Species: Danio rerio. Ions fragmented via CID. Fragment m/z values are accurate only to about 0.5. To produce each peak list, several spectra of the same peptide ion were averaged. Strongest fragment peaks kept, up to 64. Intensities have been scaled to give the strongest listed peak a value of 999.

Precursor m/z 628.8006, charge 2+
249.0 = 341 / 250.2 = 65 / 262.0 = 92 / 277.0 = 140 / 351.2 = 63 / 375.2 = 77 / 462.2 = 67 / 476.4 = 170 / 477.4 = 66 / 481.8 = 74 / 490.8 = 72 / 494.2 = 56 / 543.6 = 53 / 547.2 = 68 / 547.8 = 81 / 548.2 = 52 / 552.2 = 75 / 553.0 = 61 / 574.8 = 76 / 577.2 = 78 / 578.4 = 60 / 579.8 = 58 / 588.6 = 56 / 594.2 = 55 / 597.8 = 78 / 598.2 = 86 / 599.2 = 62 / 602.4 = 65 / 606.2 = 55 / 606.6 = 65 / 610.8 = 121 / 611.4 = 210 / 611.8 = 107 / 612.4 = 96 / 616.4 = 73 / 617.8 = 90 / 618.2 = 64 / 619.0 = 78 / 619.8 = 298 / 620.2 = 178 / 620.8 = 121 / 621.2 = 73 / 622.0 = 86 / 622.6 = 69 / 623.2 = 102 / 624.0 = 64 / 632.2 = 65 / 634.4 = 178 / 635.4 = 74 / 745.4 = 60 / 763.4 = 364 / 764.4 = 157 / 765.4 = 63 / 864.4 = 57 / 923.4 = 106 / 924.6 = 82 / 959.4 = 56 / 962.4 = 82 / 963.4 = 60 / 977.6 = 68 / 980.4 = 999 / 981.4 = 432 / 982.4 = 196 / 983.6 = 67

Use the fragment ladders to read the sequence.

Since the precursor at m/z 628.8006 has charge 2+, its neutral mass is 1255.587 Da.

y-ion ladder, read starting at the C-terminus, from H2O plus a proton (19.018):
y2 262.0: +243.0 = a gap consistent with D + K/Q, or E + N, or G + W, or R + S
y3 375.2: +113.2 = L/I
y4 476.4: +101.2 = T
y5 577.2: +100.8 = T
y6 634.4: +57.2 = G
y7 763.4: +129.0 = E
y? 923.4: +160.0 = a gap consistent with C + G
y? 980.4: +57.0 = G
What remains between the final y ion and the whole peptide (MH+)? 276.2 = a gap consistent with E + F, or E + M(+15.99), or L/I + Y

b ladder (N-terminus first), start = proton (1.007):
b2 277.0: +276.0 = a gap consistent with E + F, or E + M(+15.99), or L/I + Y
b4 494.2: +217.2 = a gap consistent with C + N
b5 623.2: +129.0 = E

These singly charged ions give only part of the sequence: [276.0]G[160.0]EGTTL[243.0]. Any L could be I.

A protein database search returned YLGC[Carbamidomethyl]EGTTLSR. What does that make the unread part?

YL accounts for the 276.0 gap (calc. 276.147).
C[Carbamidomethyl] accounts for the 160.0 gap (calc. 160.031).
SR accounts for the 243.0 gap (calc. 243.133).
Its calculated mass is 1255.587 Da, and the precursor gives 1255.587.

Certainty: 0.99
Matched peaks: y9 at 980.4, y9 iso1 at 981.4, y7 at 763.4, a2 at 249.0, p-18^2 at 619.8, y6 at 634.4, y4 at 476.4, y7 iso1 at 764.4, b2 at 277.0, y8 at 923.4, b5 at 623.2, y2 at 262.0, y9-18 at 962.4, y5 at 577.2, y3 at 375.2, y6 iso1 at 635.4, y6-18 at 616.4, y4 iso1 at 477.4, y7-18 at 745.4, b8-18 at 864.4, b4 at 494.2